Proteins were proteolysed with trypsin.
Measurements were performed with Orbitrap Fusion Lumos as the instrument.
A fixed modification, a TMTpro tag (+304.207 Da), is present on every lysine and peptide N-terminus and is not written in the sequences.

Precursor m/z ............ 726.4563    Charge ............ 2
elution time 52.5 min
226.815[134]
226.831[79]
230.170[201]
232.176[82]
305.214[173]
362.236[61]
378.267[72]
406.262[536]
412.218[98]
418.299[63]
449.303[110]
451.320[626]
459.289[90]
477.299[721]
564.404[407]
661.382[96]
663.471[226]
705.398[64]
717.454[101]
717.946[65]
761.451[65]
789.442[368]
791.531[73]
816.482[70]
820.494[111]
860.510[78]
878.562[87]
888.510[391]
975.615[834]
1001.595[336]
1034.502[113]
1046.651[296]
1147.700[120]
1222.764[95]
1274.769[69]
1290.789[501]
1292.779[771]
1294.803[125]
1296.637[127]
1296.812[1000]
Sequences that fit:
1. TAPSQVLK [99%]
Monoisotopic mass: 1450.9005 Da; Precursor error: -1.7 ppm; Matched intensity: 61%; Precursor neutral mass: 1450.898 Da; Order not fixed by the main ion series: none
Marked peaks:
intact tag	305.214
a1	378.267
b1	406.262
int PSQV	412.218
a2	449.303
y1	451.320
b2-H2O	459.289
b2	477.299
y2	564.404
b4	661.382
y3	663.471
prec-H2O 2+	717.454
prec-NH3 2+	717.946
a5	761.451
b5	789.442
y4	791.531
a6	860.510
y5	878.562
b6	888.510
y6	975.615
b7	1001.595
y7	1046.651